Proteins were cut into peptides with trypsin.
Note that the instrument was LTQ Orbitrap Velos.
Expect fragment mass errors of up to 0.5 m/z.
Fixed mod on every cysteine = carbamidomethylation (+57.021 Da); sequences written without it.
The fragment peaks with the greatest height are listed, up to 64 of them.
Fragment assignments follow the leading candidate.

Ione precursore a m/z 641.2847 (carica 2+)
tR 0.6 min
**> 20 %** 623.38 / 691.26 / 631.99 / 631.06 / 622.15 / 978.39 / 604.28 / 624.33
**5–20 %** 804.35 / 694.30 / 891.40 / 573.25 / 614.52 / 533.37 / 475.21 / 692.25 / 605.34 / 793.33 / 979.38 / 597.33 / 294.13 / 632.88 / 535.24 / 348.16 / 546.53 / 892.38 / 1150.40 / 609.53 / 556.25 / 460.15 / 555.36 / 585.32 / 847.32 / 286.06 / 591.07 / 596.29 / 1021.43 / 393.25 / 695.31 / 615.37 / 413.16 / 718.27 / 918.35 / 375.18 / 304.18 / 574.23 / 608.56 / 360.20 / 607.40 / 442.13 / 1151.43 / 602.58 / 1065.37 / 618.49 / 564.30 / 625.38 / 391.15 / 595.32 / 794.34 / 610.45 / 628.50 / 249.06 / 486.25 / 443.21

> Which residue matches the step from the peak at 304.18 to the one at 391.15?
They sit 86.97 apart, and that matches serine (S) (residue mass 87.03).

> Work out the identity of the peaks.
286.06 [b2-H2O] | 304.18 [b2] | 360.20 [y3] | 391.15 [b3] | 460.15 [b4-H2O] | 475.21 [y4] | 573.25 [b5-H2O] | 604.28 [y5] | 631.99 [parent-H2O^2+] | 691.26 [y6] | 692.25 [y6 isotope] | 804.35 [y7] | 891.40 [y8] | 892.38 [y8 isotope] | 978.39 [y9]

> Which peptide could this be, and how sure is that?
- [+42.0106]-FNSSLSEDGQR (probable, 85%)